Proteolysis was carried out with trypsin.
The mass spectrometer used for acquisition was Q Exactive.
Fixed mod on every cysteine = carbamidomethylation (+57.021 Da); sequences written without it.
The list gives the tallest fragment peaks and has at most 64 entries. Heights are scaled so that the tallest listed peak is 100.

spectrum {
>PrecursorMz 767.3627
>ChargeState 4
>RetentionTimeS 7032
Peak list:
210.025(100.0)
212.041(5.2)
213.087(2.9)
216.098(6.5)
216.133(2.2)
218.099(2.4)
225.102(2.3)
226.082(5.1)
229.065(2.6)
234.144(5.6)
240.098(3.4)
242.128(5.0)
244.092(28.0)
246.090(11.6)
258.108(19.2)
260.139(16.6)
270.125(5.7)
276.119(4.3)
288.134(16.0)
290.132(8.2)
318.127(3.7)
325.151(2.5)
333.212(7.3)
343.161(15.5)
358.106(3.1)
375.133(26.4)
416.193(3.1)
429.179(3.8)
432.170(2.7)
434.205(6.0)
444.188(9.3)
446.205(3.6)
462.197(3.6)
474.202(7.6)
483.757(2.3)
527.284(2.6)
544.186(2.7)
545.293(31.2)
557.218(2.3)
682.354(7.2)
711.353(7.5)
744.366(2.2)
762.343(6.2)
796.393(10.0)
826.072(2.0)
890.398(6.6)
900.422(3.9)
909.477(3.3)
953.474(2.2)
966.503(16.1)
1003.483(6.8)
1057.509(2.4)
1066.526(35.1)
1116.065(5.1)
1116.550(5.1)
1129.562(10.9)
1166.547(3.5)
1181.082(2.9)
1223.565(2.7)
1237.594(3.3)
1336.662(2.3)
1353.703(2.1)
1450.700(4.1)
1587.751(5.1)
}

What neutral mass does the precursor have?
3065.422 Da, which is the difference m/z − 1.00728 multiplied by 4.

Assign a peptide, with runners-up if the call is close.
1. SSTWMNEVPETRYDQLYGINHPDVSK: 0.99

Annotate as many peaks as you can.
1066.526 y18++, 545.293 y5, 375.133 int. MNE, 258.108 b3-H2O, 966.503 y9, 343.161 int. NEV, 1129.562 y10, 796.393 y7, 444.188 b4-H2O, 474.202 int. MNEV, 711.353 y18+++, 333.212 y3, 682.354 y6, 762.343 int. PETRYD, 434.205 a4, 234.144 y2, 1116.065 y19++, 276.119 b3, 462.197 b4, 1237.594 y21++, 909.477 y8, 432.170 int. WMN, 527.284 y5-H2O, 325.151 int. NEV-H2O, 1057.509 y18-H2O++, 483.757 y9++, 216.133 y2-H2O, 953.474 y16++, 744.366 y19+++